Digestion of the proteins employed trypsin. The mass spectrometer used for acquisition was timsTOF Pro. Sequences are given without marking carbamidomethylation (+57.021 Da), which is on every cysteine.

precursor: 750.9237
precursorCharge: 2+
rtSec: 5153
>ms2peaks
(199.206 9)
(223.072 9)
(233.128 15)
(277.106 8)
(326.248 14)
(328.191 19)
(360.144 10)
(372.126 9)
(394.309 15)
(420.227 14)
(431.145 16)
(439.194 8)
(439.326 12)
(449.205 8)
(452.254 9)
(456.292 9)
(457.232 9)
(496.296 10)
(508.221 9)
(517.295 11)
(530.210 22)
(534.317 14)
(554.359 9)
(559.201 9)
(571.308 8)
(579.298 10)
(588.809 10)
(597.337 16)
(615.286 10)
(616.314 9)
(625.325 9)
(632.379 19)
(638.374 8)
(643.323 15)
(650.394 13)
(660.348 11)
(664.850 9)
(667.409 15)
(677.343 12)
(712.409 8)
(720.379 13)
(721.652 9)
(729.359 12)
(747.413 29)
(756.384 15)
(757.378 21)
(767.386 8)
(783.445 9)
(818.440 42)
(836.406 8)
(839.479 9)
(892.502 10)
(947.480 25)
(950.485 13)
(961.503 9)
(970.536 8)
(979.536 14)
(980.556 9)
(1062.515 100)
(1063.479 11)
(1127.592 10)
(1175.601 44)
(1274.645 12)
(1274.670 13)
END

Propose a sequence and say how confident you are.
{"LLVLDEADVLLCK": "almost certain"}

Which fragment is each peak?
ion	m/z
y3	420.227
y5	632.379
y6	747.413
y7	818.440
y8	947.480
y9	1062.515
y10	1175.601
y11	1274.670
b3	326.248
b4	439.326
b5	554.359
y10-H2O^2	579.298
int. DEAD	431.145
int. VLDE	457.232

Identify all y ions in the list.
y3, y5, y6, y7, y8, y9, y10 and y11.